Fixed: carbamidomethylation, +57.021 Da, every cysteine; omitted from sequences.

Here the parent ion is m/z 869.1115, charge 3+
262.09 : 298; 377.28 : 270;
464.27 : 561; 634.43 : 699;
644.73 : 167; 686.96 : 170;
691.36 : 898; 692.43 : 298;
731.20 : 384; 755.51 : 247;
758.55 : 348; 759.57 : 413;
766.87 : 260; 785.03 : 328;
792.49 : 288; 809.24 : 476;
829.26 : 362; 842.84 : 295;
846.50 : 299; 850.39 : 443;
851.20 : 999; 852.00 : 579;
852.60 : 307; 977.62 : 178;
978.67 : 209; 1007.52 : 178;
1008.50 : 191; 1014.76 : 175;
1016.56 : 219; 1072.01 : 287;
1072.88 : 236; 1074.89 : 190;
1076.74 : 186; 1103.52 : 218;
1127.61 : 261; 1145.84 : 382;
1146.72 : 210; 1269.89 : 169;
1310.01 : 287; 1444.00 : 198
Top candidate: VTAATLSELSTAPELLESTGGLSDSR
Est. probability: 90%
Elemental formula: C109H185N29O44 | Matched intensity: 43% | Cleavages seen: 9 of 25 | Precursor neutral mass: 2604.313 Da | Stretches of unproven order: V1-T11, P13-L16, E17-S18, G21-L22, S25-R26
Peaks accounted for: y2 = 262.09, y3 = 377.28, y4 = 464.27, y6 = 634.43, y7 = 691.36, y8 = 792.49, y10 = 1008.50, y14++ = 731.20, y15++ = 766.87, b12 = 1145.84, b22++ = 1072.01, b8-H2O = 755.51, b12-H2O = 1127.61, b20-H2O++ = 977.62, y7 isotope = 692.43, b12 isotope = 1146.72

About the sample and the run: The sample was prepared from Populus tremula x Populus alba. Leaf extract chitin magnetic-bead pull-down, SDS-PAGE, excised gel region in-gel trypsin digest, C18 stage tip; nanoLC on Acclaim PepMap RSLC, Orbitrap Velos Pro, data-dependent top15 CID in ion trap (MaxQuant peak lists). Recorded for this sample: strain: INRA 717-1B4; material: leaf; extract: chitin bead affinity pull-down, SDS-PAGE gel slice in-gel tryptic digest. Digestion enzyme: trypsin. Instrument of acquisition: LTQ Orbitrap Velos. Fragment masses are of low resolution, good to about 0.5 m/z.